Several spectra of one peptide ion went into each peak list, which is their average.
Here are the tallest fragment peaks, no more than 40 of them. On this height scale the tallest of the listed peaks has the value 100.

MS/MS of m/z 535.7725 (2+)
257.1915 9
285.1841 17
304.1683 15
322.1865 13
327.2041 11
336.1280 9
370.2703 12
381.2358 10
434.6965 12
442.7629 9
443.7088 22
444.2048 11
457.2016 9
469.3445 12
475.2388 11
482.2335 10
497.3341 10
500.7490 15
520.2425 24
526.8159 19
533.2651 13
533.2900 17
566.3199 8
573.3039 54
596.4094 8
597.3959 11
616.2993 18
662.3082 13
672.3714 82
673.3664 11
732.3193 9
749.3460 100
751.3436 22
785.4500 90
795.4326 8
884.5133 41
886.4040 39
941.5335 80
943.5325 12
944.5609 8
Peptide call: AIHSEPNFR, probability 0.99
PTMs: none
Molecular formula: C47H71N15O14
Share of listed intensity explained: 30%
Bond coverage: 5 of 8
Order not shown by the fragments: A1-I2, P6-N7, F8-R9
Fragment annotation:
257.1915 9 unknown
285.1841 17 unknown
304.1683 15 b3-H2O
322.1865 13 b3
327.2041 11 unknown
336.1280 9 unknown
370.2703 12 unknown
381.2358 10 unknown
434.6965 12 y7-H2O^2+
442.7629 9 unknown
443.7088 22 y7^2+
444.2048 11 y7^2+ 13C
457.2016 9 unknown
469.3445 12 unknown
475.2388 11 unknown
482.2335 10 unknown
497.3341 10 unknown
500.7490 15 unknown
520.2425 24 b5-H2O
526.8159 19 unknown
533.2651 13 unknown
533.2900 17 y4
566.3199 8 unknown
573.3039 54 unknown
596.4094 8 unknown
597.3959 11 unknown
616.2993 18 unknown
662.3082 13 y5
672.3714 82 unknown
673.3664 11 unknown
732.3193 9 b7-NH3
749.3460 100 b7
751.3436 22 unknown
785.4500 90 unknown
795.4326 8 unknown
884.5133 41 unknown
886.4040 39 y7
941.5335 80 unknown
943.5325 12 unknown
944.5609 8 unknown

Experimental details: The biological source of the sample is Zea mays. Acquired with CID fragmentation.